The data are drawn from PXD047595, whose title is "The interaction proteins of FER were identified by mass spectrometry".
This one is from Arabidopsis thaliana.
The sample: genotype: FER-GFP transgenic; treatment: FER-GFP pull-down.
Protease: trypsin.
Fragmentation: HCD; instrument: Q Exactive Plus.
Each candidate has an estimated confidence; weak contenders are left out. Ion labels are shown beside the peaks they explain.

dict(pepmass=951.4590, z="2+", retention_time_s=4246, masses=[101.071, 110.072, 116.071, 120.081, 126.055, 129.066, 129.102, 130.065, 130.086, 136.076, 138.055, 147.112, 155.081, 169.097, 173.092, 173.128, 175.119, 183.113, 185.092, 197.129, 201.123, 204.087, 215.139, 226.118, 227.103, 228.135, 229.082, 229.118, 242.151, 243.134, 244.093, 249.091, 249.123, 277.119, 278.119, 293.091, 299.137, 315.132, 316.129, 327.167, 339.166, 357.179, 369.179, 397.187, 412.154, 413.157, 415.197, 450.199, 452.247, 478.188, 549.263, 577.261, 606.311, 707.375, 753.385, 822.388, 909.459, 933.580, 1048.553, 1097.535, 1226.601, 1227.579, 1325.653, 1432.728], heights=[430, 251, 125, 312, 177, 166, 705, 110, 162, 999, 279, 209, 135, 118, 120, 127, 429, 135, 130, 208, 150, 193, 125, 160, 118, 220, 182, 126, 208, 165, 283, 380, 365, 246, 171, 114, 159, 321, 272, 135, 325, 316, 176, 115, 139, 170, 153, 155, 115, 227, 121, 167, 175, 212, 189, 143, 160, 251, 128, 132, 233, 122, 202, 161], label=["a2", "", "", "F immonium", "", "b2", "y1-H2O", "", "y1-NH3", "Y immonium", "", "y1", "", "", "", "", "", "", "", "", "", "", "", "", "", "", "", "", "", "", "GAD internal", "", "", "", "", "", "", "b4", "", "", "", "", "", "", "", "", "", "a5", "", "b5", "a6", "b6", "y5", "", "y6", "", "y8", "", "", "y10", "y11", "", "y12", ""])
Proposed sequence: AGADYVVESTGVFTDKDK (confident)
Modified residues: none
Theoretical neutral mass: 1900.9054 Da
Specificity: one end was not made by the enzyme
Order taken from the database: A1-G2, A3-D4, S9-T10, G11-V12, T14-D17